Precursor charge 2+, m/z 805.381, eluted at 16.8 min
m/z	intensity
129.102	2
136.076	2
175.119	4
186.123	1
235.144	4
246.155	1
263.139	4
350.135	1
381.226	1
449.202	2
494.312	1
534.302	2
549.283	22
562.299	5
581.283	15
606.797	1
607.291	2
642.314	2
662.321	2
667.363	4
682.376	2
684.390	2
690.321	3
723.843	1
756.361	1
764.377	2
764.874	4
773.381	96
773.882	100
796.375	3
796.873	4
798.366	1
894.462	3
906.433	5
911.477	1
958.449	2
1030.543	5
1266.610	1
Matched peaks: immonium Y at 136.076, y1 at 175.119, a2 at 235.144, b2 at 263.139, b4 at 449.202, y10-64^2 at 549.283, y10^2 at 581.283, y6-17 at 667.363, y6 at 684.390, parent-64^2 at 773.381, parent-64^2 isotope at 773.882, parent-18^2 at 796.375, parent-17^2 at 796.873, y9-64 at 911.477, y9-17 at 958.449
First choice: VYADWGSM[Oxidation]PANARR
Conf.: high, 90%
Matched intensity: 85%; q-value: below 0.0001; Protein match: Uncharacterized protein (Amuc_1656, B2UM31); Position in protein: 74-87; Organism: Akkermansia muciniphila

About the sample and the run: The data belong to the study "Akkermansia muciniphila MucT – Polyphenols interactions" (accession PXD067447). Taxonomy: Akkermansia muciniphila ATCC BAA-835. Digestion: trypsin. The fragmentation method was HCD, and the measurements were made on Orbitrap Exploris 480.